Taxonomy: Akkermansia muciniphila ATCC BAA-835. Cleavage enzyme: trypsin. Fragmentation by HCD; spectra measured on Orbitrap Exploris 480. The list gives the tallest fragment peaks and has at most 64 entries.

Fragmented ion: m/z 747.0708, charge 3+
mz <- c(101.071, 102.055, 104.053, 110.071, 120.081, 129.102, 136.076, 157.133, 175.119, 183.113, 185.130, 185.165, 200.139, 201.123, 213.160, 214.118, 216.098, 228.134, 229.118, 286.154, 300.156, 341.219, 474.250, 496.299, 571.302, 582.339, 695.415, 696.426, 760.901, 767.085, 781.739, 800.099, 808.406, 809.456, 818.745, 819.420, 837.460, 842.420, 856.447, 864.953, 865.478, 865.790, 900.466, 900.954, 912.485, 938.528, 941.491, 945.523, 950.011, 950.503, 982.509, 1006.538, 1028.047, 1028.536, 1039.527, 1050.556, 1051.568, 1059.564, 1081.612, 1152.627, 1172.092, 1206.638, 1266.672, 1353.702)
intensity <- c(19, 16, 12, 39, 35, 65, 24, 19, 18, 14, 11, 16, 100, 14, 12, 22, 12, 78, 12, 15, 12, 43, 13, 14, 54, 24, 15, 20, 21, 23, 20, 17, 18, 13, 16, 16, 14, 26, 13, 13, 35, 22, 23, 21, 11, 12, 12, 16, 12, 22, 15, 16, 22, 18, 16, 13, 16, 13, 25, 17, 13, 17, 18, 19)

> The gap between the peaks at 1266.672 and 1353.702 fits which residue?
Observed difference: 87.030. Matching residue: serine (S). Residue mass: 87.032.

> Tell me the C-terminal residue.
Residue: lysine (K).

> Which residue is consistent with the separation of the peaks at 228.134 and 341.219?
Measured gap 113.085 versus residue mass 113.084: a match to leucine or isoleucine (L/I).

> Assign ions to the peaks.
- y5, 582.339
- y6, 695.415
- y10, 1081.612
- y11, 1152.627
- y12, 1266.672
- y13, 1353.702
- y15++, 808.406
- y16++, 864.953
- y17++, 900.466
- y18++, 950.011
- y19++, 1006.538
- b2, 228.134
- b3, 341.219
- y1-H2O, 129.102
- y16-NH3++, 856.447
- y18-NH3++, 941.491
- a2, 200.139
- internal-AID, 300.156
- immonium Q, 101.071
- immonium H, 110.071
- immonium F, 120.081

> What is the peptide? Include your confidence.
NILVAIDFSNATDAVIHQIGK - high

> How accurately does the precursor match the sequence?
Theory gives m/z 747.0742; the error is then -4.6 ppm.

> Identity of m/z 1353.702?
It is y13 at m/z 1353.702: the last 13 residues (SNATDAVIHQIGK), charge 1+.